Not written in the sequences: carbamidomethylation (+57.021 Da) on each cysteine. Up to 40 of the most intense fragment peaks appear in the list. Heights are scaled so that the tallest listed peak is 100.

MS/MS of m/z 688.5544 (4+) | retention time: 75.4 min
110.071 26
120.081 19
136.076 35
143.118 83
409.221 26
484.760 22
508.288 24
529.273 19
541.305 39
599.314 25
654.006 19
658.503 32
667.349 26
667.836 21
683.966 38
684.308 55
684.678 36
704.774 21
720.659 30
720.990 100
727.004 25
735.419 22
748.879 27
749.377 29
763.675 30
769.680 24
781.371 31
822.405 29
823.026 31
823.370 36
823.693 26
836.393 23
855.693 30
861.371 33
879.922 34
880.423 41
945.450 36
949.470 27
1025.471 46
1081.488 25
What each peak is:
- y5, 529.27
- y8 2+, 484.76
- y9 2+, 541.31
- y11 2+, 667.35
- y12 2+, 748.88
- y13 2+, 822.41
- y14 2+, 879.92
- y15 2+, 945.45
- y16 2+, 1025.47
- y16 3+, 683.97
- y18 3+, 769.68
- y19 3+, 823.03
- a2, 143.12
- prec-NH3 4+, 684.31
- immonium H, 110.07
- immonium F, 120.08
- immonium Y, 136.08
- y12 2+ M+1, 749.38
- y14 2+ M+1, 880.42
Shortlist:
1) GLNCEQCMDFYHDLPWRPAEGR - 0.99
Modified residues: only the fixed ones; Matched intensity: 51%; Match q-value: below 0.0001; Observed mass: 2750.188 Da; Stretches of unproven order: G1-N3, E5-Q6, H12-D13, P15-R17, P18-R22

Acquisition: The sample was digested using trypsin. Fragmentation was carried out by HCD, with Orbitrap Fusion Lumos as the instrument.